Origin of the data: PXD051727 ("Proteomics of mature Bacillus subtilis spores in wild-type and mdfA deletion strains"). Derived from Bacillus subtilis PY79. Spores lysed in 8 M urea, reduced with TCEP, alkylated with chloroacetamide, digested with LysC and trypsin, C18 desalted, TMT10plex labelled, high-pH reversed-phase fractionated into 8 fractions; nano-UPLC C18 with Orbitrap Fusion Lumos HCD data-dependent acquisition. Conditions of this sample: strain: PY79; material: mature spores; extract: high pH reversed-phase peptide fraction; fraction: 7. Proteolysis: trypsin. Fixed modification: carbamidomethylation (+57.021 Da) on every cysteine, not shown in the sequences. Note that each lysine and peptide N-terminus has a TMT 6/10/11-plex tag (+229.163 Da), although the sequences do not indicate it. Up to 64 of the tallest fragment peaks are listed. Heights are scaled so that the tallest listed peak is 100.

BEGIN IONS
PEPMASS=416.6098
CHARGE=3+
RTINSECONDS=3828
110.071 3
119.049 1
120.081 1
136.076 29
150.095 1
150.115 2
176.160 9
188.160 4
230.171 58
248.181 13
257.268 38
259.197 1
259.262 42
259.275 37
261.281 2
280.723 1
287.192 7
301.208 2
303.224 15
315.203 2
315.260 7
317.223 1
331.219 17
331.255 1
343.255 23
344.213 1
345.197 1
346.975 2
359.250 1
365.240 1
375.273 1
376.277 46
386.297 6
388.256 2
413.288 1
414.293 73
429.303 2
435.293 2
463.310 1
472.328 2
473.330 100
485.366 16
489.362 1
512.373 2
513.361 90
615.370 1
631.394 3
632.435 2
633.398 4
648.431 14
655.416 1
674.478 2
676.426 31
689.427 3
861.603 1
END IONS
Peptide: LAVYVPK - firm
Mods: only the fixed ones
Elemental formula: C55[13C]8H104N10[15N]2O13
Monoisotopic mass: 1246.8055 Da
Mass error: +1.7 ppm
Explained intensity: 68%
Cleavages seen: 6 of 6
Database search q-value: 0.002
Protein: GTP cyclohydrolase 1 type 2 homolog (yqfO, P54472)
Precursor neutral mass: 1246.808 Da
Fragment assignments: {"y1+ +K": 376.277, "y2+ +P": 473.330, "b1+ +L": 343.255, "b2+ +A": 414.293, "b3+ +V": 513.361, "b4+ +Y": 676.426, "y1-NH3+": 359.250, "a1+": 315.260, "a2+": 386.297, "a3+": 485.366, "a4+": 648.431, "imm(Y)": 136.076, "tag ion": 230.171}